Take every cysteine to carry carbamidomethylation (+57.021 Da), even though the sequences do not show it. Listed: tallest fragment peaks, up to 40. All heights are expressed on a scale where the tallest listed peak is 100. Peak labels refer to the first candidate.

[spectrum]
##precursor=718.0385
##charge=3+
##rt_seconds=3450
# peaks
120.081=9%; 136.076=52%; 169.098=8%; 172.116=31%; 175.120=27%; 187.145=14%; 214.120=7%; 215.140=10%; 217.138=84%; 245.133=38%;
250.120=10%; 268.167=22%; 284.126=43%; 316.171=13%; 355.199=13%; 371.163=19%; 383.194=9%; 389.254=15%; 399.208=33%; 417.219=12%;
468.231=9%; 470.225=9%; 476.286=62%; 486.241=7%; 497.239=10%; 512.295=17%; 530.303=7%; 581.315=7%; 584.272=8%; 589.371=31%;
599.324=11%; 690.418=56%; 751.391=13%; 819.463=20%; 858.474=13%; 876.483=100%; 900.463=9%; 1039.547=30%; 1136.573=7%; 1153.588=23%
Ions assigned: 175.120 = y1 +R, 389.254 = y3 +TL, 476.286 = y4 +S, 589.371 = y5 +L, 690.418 = y6 +T, 819.463 = y7 +E, 876.483 = y8 +G, 1039.547 = y9 +Y, 1153.588 = y10 +N, 245.133 = b2 +MI, 316.171 = b3 +A, 417.219 = b4 +T, 530.303 = b5 +I, 900.463 = b9, 858.474 = y8-H2O, 1136.573 = y10-NH3, 399.208 = b4-H2O, 512.295 = b5-H2O, 599.324 = b6-H2O, 217.138 = a2, 169.098 = internal-PA, 187.145 = internal-TI-CO, 214.120 = internal-VN, 215.140 = internal-TI, 284.126 = internal-PAD, 383.194 = internal-PADV, 497.239 = internal-PADVN, 136.076 = immonium Y
Candidate peptides:
  MIATISPADVNYGETLSTLR, probability 0.99
PTMs: none; Chemical formula: C93H154N24O32S; Precursor error: +2.6 ppm; Backbone bonds with an ion: 14 of 19; From protein: Kinesin-like protein KIF16B (KIF16B, Q96L93); Neutral mass: 2151.094 Da

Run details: The sample was prepared from Homo sapiens. Fragmentation method: HCD.